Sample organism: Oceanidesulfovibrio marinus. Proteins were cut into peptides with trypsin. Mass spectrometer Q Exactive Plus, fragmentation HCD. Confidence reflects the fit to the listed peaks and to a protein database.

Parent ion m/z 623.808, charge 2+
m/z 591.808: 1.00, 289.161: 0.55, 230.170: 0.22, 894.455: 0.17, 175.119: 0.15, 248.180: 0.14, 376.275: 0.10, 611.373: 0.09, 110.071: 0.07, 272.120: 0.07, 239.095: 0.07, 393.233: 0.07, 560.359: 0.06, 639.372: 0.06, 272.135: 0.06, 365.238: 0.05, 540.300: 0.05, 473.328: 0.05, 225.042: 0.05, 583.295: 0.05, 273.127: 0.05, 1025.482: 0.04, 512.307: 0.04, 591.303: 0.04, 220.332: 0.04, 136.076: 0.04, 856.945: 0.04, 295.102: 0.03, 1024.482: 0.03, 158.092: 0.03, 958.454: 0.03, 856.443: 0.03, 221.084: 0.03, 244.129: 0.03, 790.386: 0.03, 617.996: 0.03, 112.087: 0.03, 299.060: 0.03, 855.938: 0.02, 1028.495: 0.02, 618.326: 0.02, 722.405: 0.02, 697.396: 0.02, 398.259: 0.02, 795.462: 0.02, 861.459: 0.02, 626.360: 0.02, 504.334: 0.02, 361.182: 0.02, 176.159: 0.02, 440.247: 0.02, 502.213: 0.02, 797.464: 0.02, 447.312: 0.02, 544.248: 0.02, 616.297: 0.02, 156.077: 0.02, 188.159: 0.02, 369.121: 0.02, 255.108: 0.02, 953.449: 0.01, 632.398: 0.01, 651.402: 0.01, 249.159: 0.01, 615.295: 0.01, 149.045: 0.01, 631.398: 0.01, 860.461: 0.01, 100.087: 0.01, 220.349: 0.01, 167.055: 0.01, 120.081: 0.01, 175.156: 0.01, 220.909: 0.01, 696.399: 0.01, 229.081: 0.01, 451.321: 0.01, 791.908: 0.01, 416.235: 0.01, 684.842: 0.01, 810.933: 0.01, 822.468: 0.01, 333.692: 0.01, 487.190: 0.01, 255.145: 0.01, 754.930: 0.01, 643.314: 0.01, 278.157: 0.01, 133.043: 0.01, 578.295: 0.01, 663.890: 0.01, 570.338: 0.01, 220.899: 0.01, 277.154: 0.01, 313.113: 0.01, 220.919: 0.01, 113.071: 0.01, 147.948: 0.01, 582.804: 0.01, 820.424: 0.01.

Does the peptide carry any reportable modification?
Yes. What should be reported: a TMT 6/10/11-plex tag on the N-terminus and oxidation on M4.

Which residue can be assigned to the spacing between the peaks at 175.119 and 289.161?
The interval measures 114.042 and matches asparagine (N), residue mass 114.043.

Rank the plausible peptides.
[TMT6plex]-YFVM[Oxidation]GDNR
Conf.: 0.99
Next best: none

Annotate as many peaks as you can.
- 112.087: imm R-NH3
- 120.081: imm F
- 136.076: imm Y
- 158.092: y1-NH3+
- 175.119: y1+
- 230.170: intact tag
- 272.135: y2-NH3+
- 289.161: y2+
- 365.238: a1+
- 393.233: b1+
- 512.307: a2+
- 540.300: b2+
- 544.248: y5-CH4SO+
- 591.808: parent-CH4SO++
- 611.373: a3+
- 615.295: parent-NH3++
- 639.372: b3+
- 643.314: y6-CH4SO+
- 722.405: b4-CH4SO+
- 790.386: y7-CH4SO+
- 894.455: b6-CH4SO+
- 958.454: b6+

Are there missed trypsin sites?
None.